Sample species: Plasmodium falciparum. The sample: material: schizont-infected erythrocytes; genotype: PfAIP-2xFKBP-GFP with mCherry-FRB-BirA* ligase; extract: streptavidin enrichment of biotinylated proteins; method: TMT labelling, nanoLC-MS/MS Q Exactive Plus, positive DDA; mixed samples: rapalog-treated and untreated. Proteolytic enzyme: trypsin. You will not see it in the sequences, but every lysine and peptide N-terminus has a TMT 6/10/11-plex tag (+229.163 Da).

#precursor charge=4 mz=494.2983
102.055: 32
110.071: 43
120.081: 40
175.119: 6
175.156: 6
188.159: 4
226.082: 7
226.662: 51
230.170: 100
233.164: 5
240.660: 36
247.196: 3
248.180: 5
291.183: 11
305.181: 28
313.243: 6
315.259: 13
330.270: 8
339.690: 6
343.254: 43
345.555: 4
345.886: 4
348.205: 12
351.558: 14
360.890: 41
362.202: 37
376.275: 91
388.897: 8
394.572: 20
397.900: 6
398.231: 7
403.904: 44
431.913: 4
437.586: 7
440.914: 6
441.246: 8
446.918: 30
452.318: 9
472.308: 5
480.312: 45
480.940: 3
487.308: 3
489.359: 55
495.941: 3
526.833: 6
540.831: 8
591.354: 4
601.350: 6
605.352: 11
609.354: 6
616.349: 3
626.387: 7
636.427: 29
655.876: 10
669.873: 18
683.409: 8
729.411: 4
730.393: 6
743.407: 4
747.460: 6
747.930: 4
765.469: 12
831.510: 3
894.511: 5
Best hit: LHENKEEFLK
Reliability: 0.99
PTMs: only the fixed ones
Molecular formula: C82[13C]12H151N18[15N]3O24
Calculated mass: 1973.1554 Da
Error: +4.4 ppm
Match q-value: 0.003
From protein: Phosphoethanolamine N-methyltransferase (PMT, Q8IDQ9)
Protein positions: 221-230
Species: Plasmodium falciparum
Precursor neutral mass: 1973.164 Da
Order not shown by the fragments: none
Annotated peaks: 230.170: cleaved tag | 376.275: y(1)+ | 489.359: y(2)+ | 480.312: b(2)+ | 403.904: b(6)+++ | 110.071: imm H | 343.254: b(1)+ | 360.890: b(5)+++ | 120.081: imm F | 362.202: b(4)++ | 240.660: b(2)++ | 102.055: imm E | 446.918: b(7)+++ | 636.427: y(3)+ | 305.181: b(3)++ | 669.873: b(7)++ | 315.259: a(1)+ | 765.469: y(4)+ | 605.352: b(6)++ | 452.318: a(2)+ | 540.831: b(5)++ | 683.409: y(7)++ | 626.387: y(6)++ | 601.350: int. ENK | 609.354: b(3)+ | 730.393: int. ENKE | 747.460: y(4)-H2O+ | 472.308: int. NK | 894.511: y(5)+ | 747.930: y(8)++ | 743.407: b(8)++ | 616.349: int. KEE | 487.308: int. KE | 495.941: b(8)+++